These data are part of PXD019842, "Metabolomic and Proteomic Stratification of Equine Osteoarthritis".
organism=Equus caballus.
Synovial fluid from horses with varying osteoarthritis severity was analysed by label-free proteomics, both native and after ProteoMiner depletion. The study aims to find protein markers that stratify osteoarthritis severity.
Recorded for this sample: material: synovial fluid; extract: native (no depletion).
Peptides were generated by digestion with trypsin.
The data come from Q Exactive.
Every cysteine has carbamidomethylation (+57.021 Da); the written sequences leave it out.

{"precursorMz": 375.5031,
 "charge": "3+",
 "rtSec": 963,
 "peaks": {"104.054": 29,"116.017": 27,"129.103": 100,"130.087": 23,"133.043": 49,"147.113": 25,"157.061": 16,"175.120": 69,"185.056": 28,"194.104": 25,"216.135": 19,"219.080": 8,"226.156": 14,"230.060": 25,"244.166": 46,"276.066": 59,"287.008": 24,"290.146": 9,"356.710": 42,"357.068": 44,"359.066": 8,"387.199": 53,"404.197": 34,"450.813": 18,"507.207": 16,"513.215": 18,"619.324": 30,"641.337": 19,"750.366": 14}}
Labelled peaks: 147.113 [y1 +K], 244.166 [y2 +P], 404.197 [y3 +C], 619.324 [y5 +SK], 750.366 [y6 +M], 513.215 [y8^2 +CD], 129.103 [y1-H2O], 130.087 [y1-NH3], 226.156 [y2-H2O], 507.207 [internal MSKC], 104.054 [Imm-M], 133.043 [Imm-C(cam)]
Ranking:
- VCDMSKCPK [secure, 99%]
Chemical formula: C44H77N13O15S3
Monoisotopic mass: 1123.4824 Da
Precursor error: +4.5 ppm
Bond coverage: 6 of 8
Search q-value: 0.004
Residues whose order the peaks leave open: C2-D3, S5-K6